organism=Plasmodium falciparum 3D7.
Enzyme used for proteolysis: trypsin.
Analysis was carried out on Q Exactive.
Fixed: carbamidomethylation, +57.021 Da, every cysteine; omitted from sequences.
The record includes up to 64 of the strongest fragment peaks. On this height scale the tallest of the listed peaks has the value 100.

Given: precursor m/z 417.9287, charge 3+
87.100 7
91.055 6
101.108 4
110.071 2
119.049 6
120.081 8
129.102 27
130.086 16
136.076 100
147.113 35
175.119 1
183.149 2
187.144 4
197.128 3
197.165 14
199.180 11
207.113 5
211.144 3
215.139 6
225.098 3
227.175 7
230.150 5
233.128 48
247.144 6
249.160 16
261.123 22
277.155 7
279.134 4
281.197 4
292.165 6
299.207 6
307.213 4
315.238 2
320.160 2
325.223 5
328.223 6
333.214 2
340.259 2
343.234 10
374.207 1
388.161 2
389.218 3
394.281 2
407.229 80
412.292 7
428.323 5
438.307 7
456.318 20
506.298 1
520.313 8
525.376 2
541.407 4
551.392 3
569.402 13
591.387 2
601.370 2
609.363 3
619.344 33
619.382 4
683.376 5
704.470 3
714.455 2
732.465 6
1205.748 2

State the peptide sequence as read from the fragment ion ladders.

The 3+ precursor ion, m/z 417.9287, has neutral mass 1250.764 Da.

y-ion series, C-terminus onward, starting at 19.018 (water plus a proton):
y1 147.113: +128.095 = K
y3 407.229: +260.116 = possibly L/I + M(+15.99), or P + Y
y4 520.313: +113.084 = L/I
y5 683.376: +163.063 = Y
Gap between the last y ion and the whole peptide (MH+): 568.40 = residues left unassigned

The b ions, taken from the N-terminus, build up from a proton (1.007):
b2 230.150: +229.143 = possibly K + T
b3 343.234: +113.084 = L/I
b4 456.318: +113.084 = L/I
b5 569.402: +113.084 = L/I
b6 732.465: +163.063 = Y

Together the steps give [229.143 Da]LLLYL[260.116 Da]K, with each open stretch written as its mass. Read L as L or I.

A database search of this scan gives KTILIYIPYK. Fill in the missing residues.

229.143 Da is KT, whose residues add up to 229.143.
260.116 Da is PY, whose residues add up to 260.116.
Total: 1250.764 Da calculated, 1250.764 Da from the precursor.

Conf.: firm, 99%
What each peak is:
101.108 a1
129.102 y1-H2O
130.086 y1-NH3
136.076 Imm-Y
147.113 y1
183.149 int(IP-CO)
187.144 int(TI-CO)
197.128 int(TI-H2O)
199.180 int(IL-CO)
211.144 int(IP)
215.139 int(TI)
227.175 int(IL)
230.150 b2
233.128 int(PY-CO)
249.160 int(IY-CO)
261.123 int(PY)
277.155 int(IY)
292.165 y2-H2O
315.238 a3
325.223 b3-H2O
328.223 int(TIL)
340.259 int(ILI)
343.234 b3
374.207 int(YIP)
389.218 y3-H2O
407.229 y3
428.323 a4
438.307 b4-H2O
456.318 b4
520.313 y4
541.407 a5
551.392 b5-H2O
569.402 b5
683.376 y5
704.470 a6
714.455 b6-H2O
732.465 b6